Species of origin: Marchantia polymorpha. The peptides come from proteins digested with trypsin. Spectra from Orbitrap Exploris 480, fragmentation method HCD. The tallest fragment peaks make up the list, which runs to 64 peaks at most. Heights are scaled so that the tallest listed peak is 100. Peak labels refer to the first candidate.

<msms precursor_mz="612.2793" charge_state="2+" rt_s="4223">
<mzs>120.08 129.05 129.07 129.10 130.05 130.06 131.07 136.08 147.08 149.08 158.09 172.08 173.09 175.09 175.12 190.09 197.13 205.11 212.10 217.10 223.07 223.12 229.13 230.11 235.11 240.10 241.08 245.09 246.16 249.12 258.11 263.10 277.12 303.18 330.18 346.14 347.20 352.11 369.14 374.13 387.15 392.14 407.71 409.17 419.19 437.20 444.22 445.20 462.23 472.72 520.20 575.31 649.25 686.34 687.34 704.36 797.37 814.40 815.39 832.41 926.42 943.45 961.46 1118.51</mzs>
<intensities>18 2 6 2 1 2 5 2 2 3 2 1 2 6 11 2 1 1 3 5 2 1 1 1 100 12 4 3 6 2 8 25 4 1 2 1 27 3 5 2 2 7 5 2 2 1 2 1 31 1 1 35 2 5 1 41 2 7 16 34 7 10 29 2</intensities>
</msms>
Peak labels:
m/z 120.08: imm F
m/z 158.09: y1-NH3
m/z 173.09: TA internal
m/z 175.12: y1
m/z 229.13: y2-NH3
m/z 230.11: EQ-CO internal
m/z 235.11: a2
m/z 240.10: EQ-H2O internal
m/z 245.09: b2-H2O
m/z 246.16: y2
m/z 249.12: FE-CO internal
m/z 258.11: EQ internal
m/z 263.10: b2
m/z 277.12: FE internal
m/z 330.18: y3-NH3
m/z 347.20: y3
m/z 369.14: EQE-H2O internal
m/z 374.13: b3-H2O
m/z 387.15: EQE internal
m/z 392.14: b3
m/z 407.71: y7-H2O^2+
m/z 444.22: y4-H2O
m/z 445.20: y4-NH3
m/z 462.23: y4
m/z 472.72: y8-NH3^2+
m/z 520.20: b4
m/z 575.31: y5
m/z 649.25: b5
m/z 686.34: y6-H2O
m/z 704.36: y6
m/z 814.40: y7-H2O
m/z 815.39: y7-NH3
m/z 832.41: y7
m/z 943.45: y8-H2O
m/z 961.46: y8
Suggested sequence: DFEQELDTAR
How sure: 0.50
Not ruled out: DFEQEIDTAR, probability 0.50
Leucine and isoleucine cannot be told apart here.